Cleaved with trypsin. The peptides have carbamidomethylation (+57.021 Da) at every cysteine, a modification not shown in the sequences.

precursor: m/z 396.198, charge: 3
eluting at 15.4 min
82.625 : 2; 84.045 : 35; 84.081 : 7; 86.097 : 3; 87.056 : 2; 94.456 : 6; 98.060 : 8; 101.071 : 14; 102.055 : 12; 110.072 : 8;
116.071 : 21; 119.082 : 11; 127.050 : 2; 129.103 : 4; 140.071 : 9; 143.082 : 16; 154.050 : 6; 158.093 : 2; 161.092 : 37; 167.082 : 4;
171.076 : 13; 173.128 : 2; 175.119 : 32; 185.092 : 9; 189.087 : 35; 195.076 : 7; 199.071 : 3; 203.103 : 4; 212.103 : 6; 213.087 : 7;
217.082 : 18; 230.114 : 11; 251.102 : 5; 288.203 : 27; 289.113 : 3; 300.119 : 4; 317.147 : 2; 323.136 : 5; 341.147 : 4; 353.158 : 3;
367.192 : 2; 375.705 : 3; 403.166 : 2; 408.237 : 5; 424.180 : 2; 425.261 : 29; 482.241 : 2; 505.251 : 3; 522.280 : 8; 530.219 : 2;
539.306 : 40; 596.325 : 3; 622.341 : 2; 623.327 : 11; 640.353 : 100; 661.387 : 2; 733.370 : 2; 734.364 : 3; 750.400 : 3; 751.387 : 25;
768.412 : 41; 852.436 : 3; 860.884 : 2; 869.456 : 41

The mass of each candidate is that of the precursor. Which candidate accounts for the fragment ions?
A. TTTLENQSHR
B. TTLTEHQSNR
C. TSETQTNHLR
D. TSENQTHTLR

C

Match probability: 99%
Labelled peaks:
imm E-H2O 84.05
imm L/I 86.10
imm N 87.06
imm Q 101.07
imm E 102.06
imm H 110.07
y1-NH3 158.09
a2 161.09
b2-H2O 171.08
y1 175.12
b2 189.09
int. SE-H2O 199.07
int. TQ-H2O 212.10
int. SE 217.08
int. TQ 230.11
y2 288.20
b3-H2O 300.12
int. TNH 353.16
y6-H2O 2+ 375.71
y3-NH3 408.24
y3 425.26
y4-NH3 522.28
y4 539.31
y5-H2O 622.34
y5-NH3 623.33
y5 640.35
y6-H2O 750.40
y6-NH3 751.39
y6 768.41
y7-NH3 852.44
y7 869.46